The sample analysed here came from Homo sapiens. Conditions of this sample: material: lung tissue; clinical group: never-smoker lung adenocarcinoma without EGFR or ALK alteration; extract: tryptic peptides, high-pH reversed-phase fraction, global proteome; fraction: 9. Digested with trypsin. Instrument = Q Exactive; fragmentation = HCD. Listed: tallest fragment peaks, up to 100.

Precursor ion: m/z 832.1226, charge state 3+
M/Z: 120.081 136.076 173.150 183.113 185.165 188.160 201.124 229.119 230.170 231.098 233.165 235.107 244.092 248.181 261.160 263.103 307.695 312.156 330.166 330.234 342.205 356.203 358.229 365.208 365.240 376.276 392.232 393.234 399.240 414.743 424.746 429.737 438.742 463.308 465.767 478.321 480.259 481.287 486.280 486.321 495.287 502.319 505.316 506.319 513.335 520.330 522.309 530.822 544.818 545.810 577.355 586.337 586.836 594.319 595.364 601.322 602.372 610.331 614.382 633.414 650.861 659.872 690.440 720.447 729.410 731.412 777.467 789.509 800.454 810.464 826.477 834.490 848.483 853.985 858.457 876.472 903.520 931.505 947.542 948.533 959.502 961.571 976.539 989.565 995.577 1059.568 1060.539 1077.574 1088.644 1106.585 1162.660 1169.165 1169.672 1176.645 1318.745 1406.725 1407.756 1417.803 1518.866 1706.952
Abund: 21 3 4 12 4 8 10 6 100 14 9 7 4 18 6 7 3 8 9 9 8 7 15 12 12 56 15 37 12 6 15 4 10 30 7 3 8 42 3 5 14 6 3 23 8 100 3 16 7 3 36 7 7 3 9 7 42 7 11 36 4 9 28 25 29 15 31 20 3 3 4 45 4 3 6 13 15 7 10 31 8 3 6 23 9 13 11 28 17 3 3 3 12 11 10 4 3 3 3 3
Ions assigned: immonium F = 120.08 | internal-VT-H2O = 183.11 | internal-VT = 201.12 | internal-EV = 229.12 | cleaved tag = 230.17 | internal-TE = 231.10 | internal-FL-CO = 233.17 | internal-DF-CO = 235.11 | internal-EN = 244.09 | internal-FL = 261.16 | internal-DF = 263.10 | b4(2+) = 307.70 | internal-VTE-H2O = 312.16 | internal-VTE = 330.17 | b5-H2O(2+) = 356.20 | b5(2+) = 365.21 | y1 = 376.28 | b6-H2O(2+) = 429.74 | b6(2+) = 438.74 | y2 = 463.31 | y8-H2O(2+) = 465.77 | b7-H2O(2+) = 486.28 | b2 = 486.32 | b7(2+) = 495.29 | y3-H2O = 502.32 | y3 = 520.33 | b8(2+) = 544.82 | b9-H2O(2+) = 586.34 | b9-NH3(2+) = 586.84 | b4 = 614.38 | y4 = 633.41 | b10-H2O(2+) = 650.86 | y5 = 720.45 | b5 = 729.41 | y6 = 777.47 | y7 = 834.49 | a6 = 848.48 | b6 = 876.47 | y8-NH3 = 931.51 | y8 = 948.53 | a7 = 961.57 | b7 = 989.57 | y9-H2O = 1059.57 | y9-NH3 = 1060.54 | y9 = 1077.57 | y10 = 1176.65 | y12 = 1406.73 | b11 = 1417.80
Candidate: QK[TMT6plex]GADFLVTEVENGGSLGSK[TMT6plex]
Estimated confidence: 50%
Competing matches: K[TMT6plex]QGADFLVTEVENGGSLGSK[TMT6plex], 45%
These differ by one swap of neighbours.
Precursor neutral mass: 2493.346 Da